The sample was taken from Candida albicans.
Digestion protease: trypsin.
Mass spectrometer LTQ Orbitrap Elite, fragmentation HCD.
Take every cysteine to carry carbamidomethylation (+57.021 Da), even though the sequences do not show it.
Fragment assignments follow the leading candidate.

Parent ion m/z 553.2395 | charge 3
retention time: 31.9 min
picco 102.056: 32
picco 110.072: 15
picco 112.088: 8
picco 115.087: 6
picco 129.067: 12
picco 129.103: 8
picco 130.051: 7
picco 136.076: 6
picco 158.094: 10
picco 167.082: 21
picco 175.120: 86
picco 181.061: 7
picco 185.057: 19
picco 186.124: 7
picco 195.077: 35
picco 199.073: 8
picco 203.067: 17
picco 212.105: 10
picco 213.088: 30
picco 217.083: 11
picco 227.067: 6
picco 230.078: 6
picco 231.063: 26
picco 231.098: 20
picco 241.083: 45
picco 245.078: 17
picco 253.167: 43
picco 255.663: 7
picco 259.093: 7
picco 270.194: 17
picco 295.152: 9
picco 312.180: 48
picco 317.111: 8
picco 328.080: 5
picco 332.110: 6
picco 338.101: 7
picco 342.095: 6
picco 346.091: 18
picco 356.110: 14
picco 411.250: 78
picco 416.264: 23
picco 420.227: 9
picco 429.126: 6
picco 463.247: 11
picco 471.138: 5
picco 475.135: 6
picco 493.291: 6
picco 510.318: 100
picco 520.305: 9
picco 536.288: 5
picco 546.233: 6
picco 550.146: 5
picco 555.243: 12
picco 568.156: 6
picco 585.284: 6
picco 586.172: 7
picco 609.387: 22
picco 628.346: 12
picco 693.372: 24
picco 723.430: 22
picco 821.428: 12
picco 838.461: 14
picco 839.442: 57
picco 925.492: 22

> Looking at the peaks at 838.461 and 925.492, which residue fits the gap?
Gap: 87.031 | Match: serine (S) | Residue mass: 87.032

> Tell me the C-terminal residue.
That is arginine (R).

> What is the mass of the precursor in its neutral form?
(m/z − 1.00728) × 3 = 1656.697 Da.

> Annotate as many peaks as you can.
* 175.120 = y1 +R
* 312.180 = y2 +H
* 411.250 = y3 +V
* 510.318 = y4 +V
* 255.663 = y4++
* 609.387 = y5 +V
* 723.430 = y6 +N
* 838.461 = y7 +D
* 925.492 = y8 +S
* 463.247 = y8++
* 585.284 = y10++ +DE
* 259.093 = b2 +EE
* 158.094 = y1-NH3
* 295.152 = y2-NH3
* 493.291 = y4-NH3
* 821.428 = y7-NH3
* 241.083 = b2-H2O
* 356.110 = b3-H2O
* 471.138 = b4-H2O
* 586.172 = b5-H2O
* 102.056 = a1
* 231.098 = a2
* 185.057 = SD-H2O internal
* 199.073 = ES-H2O internal
* 203.067 = SD internal
* 217.083 = ES internal
* 227.067 = ED-H2O internal
* 230.078 = DN internal
* 231.063 = DD internal
* 245.078 = ED internal
* 317.111 = SDN internal
* 332.110 = DES internal
* 346.091 = DDD internal
* 475.135 = EDDD internal
* 110.072 = Imm-H
* 112.088 = Imm-R-NH3

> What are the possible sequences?
EEDDDESDNVVVHR (confidence 0.99)

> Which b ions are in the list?
b2.

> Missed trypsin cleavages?
Missed sites: 0.